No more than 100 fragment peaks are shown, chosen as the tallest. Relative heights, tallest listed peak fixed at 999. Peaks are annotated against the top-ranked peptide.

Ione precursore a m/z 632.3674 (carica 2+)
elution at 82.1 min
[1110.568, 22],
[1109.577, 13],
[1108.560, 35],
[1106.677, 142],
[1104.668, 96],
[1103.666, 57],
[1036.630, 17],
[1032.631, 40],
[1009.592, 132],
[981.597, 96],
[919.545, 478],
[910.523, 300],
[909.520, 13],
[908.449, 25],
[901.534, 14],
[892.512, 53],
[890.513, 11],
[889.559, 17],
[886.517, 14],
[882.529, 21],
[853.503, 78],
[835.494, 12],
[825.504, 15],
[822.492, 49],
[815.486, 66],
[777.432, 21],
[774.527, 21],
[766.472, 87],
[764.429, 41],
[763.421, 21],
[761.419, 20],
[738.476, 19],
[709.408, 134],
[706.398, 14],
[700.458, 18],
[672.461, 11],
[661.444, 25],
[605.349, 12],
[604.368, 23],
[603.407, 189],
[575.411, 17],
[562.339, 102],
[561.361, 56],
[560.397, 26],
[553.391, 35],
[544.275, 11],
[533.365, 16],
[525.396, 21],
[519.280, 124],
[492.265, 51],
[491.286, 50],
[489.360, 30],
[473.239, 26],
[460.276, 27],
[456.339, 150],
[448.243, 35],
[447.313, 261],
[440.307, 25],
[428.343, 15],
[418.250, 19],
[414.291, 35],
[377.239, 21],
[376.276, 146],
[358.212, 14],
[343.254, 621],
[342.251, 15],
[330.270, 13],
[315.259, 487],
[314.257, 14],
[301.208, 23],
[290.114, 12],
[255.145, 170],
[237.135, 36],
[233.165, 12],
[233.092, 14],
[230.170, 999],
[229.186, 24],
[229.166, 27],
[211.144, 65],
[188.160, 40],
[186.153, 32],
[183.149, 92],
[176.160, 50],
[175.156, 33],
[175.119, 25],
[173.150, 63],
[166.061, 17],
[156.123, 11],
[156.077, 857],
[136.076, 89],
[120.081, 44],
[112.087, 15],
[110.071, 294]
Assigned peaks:
| m/z | ion |
|---|---|
| 230.17 | whole tag |
| 156.08 | y1 |
| 343.25 | b1 |
| 315.26 | a1 |
| 910.52 | b6 |
| 110.07 | imm(H) |
| 603.41 | b3 |
| 255.15 | y2 |
| 456.34 | b2 |
| 1009.59 | b7 |
| 981.60 | a7 |
| 136.08 | imm(Y) |
| 766.47 | b4 |
| 853.50 | b5 |
| 892.51 | b6-H2O |
| 120.08 | imm(F) |
| 237.14 | y2-H2O |
| 882.53 | a6 |
| 738.48 | a4 |
| 575.41 | a3 |
| 428.34 | a2 |
| 825.50 | a5 |
| 835.49 | b5-H2O |
Sequence: [+229.1629]-ILFYSGVVH, firm, 99%
Modified residues: a TMT 6/10/11-plex tag on the N-terminus
Chemical formula: C59[13C]4H95N12[15N]O14
Precursor error: -1.9 ppm
Bond coverage: 8 of 8
Species: Synechococcus elongatus
Neutral mass: 1262.720 Da
Peptide ends: one end was not made by the enzyme
Residues whose order the peaks leave open: none

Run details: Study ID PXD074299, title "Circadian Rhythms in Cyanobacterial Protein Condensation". The sample was prepared from Synechococcus elongatus PCC 7942 = FACHB-805. Conditions of this sample: strain: PCC 7942; time: dusk; extract: soluble supernatant fraction. Enzymatic digestion was performed using trypsin. Instrument used: Orbitrap Fusion Lumos. Fragmentation used: HCD.